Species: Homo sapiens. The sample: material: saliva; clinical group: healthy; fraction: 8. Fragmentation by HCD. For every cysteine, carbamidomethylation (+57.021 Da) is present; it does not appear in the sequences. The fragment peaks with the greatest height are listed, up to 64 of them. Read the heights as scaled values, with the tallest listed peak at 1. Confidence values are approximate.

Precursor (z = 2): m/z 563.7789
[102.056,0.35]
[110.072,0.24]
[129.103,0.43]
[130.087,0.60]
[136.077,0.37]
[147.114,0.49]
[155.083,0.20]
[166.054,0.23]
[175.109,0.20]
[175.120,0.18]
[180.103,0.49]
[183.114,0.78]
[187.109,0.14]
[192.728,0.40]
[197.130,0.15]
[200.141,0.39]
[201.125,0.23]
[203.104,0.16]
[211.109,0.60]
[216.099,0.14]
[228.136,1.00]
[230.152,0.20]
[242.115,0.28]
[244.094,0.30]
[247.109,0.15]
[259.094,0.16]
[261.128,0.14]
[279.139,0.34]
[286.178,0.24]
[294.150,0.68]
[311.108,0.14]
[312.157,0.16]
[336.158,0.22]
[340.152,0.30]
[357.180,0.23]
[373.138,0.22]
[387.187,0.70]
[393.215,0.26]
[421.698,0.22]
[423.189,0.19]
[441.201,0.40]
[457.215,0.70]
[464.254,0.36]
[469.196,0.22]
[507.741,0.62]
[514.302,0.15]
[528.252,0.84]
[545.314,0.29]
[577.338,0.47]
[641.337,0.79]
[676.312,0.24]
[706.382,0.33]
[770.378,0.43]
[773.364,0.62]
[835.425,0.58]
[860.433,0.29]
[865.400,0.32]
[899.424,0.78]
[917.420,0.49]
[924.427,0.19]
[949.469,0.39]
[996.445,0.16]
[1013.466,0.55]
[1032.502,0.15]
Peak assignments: 147.114 = y1 +K | 294.150 = y2 +M(+15.99) | 457.215 = y3 +Y | 528.252 = y4 +A | 641.337 = y5 +L | 770.378 = y6 +E | 899.424 = y7 +E | 1013.466 = y8 +N | 228.136 = b2 +LN | 357.180 = b3 +E | 129.103 = y1-H2O | 130.087 = y1-NH3 | 230.152 = y2-CH4SO | 393.215 = y3-CH4SO | 464.254 = y4-CH4SO | 577.338 = y5-CH4SO | 706.382 = y6-CH4SO | 835.425 = y7-CH4SO | 949.469 = y8-CH4SO | 996.445 = y8-NH3 | 211.109 = b2-NH3 | 340.152 = b3-NH3 | 469.196 = b4-NH3 | 200.141 = a2 | 216.099 = internal NE-CO | 244.094 = internal NE | 259.094 = internal EE | 311.108 = internal YM(+15.99) | 373.138 = internal NEE | 102.056 = Imm-E | 136.077 = Imm-Y
Sequences that fit:
* LNEELAYM(+15.99)K, probability 0.99
Chemical formula: C49H79N11O17S
Monoisotopic mass: 1125.5376 Da
Precursor error: +5.0 ppm
Intensity explained: 58%
Neutral mass: 1125.543 Da
Order not fixed by the main ion series: none